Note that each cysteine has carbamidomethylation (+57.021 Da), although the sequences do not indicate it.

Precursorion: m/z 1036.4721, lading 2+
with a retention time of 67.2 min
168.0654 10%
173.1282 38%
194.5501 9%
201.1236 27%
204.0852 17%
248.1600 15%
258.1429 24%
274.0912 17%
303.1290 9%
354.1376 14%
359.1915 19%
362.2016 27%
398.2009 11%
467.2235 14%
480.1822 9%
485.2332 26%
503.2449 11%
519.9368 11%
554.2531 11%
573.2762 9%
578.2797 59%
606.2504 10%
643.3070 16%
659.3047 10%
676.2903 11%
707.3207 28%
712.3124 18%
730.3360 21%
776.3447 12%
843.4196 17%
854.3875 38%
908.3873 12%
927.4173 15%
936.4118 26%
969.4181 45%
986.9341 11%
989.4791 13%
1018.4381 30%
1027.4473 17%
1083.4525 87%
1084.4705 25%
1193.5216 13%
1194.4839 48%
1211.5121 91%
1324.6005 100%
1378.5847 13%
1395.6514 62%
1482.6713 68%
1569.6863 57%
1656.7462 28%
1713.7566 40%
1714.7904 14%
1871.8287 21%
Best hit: SLGTGSSSALQNDFESENTK [firm]
Elemental formula: C84H134N24O37
Error: -2.2 ppm
Intensity explained: 80%
Cleavages seen: 16 of 19
Assigned peaks: y2 at 248.1600, y3 at 362.2016, y5 at 578.2797, y6 at 707.3207, y7 at 854.3875, y8 at 969.4181, y9 at 1083.4525, y10 at 1211.5121, y10^2 at 606.2504, y11 at 1324.6005, y12 at 1395.6514, y13 at 1482.6713, y14 at 1569.6863, y15 at 1656.7462, y16 at 1713.7566, y18 at 1871.8287, y18^2 at 936.4118, b2 at 201.1236, b3 at 258.1429, b4 at 359.1915, b6 at 503.2449, b11 at 989.4791, y10-H2O at 1193.5216, y10-NH3 at 1194.4839, y12-NH3 at 1378.5847, y14-H2O^2 at 776.3447, y18-H2O^2 at 927.4173, b5-H2O at 398.2009, b6-H2O at 485.2332, b8-H2O at 659.3047, b9-H2O at 730.3360, b10-H2O at 843.4196, a2 at 173.1282, GTGS internal at 303.1290

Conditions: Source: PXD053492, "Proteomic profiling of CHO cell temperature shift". The material is from Cricetulus griseus. Recorded for this sample: strain: CHO-K1 (monoclonal antibody producing); material: cells; medium: SFM-II; treatment: temperature shift to 31 °C. Proteins were cut into peptides with trypsin. The peptide ions were fragmented by HCD; the mass spectrometer was Orbitrap Eclipse.